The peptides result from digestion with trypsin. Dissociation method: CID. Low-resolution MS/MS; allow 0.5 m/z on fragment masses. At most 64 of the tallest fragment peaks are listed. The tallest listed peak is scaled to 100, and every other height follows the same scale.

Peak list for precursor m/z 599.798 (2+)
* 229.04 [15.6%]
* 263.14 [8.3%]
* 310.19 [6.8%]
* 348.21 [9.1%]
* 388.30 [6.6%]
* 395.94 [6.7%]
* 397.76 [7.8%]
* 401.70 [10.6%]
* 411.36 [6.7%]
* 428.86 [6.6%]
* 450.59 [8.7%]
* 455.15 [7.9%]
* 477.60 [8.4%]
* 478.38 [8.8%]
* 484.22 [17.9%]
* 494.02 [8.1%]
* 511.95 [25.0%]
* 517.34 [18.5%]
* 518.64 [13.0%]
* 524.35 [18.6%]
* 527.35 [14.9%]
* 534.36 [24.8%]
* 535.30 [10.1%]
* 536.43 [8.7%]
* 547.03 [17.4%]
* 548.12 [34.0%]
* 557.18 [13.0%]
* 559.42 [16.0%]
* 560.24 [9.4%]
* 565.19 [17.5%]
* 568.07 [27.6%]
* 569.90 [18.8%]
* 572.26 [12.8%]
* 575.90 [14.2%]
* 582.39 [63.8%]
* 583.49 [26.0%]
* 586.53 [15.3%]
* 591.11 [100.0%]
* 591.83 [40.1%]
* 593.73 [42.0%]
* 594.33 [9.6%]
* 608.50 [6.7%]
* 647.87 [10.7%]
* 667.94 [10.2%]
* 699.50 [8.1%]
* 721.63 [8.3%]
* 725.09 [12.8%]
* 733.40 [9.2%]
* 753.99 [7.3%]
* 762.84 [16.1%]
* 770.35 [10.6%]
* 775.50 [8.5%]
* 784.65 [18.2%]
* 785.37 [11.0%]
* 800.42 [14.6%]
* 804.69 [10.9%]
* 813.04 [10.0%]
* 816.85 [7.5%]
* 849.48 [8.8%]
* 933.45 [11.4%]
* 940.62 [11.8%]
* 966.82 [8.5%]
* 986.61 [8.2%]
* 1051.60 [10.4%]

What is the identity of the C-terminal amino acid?
Lysine, written K.

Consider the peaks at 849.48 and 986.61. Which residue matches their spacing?
A residue mass of 137.06, that of histidine (H), matches the observed gap of 137.13.

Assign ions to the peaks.
348.21: y3 | 478.38: b4 | 494.02: y8++ | 591.11: precursor-H2O++ | 608.50: y5 | 849.48: y7 | 986.61: y8

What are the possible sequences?
[Gln->pyro-Glu]-QTHQLM[Oxidation]INSK
Certainty: fairly high

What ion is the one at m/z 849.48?
The ion y7 gives the peak at m/z 849.48; it corresponds to the last 7 residues (QLMINSK), charge 1+.

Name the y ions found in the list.
y3, y5, y7 and y8.

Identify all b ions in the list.
b4.

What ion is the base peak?
At m/z 591.11: precursor-H2O++, corresponding to the whole peptide after loss of water.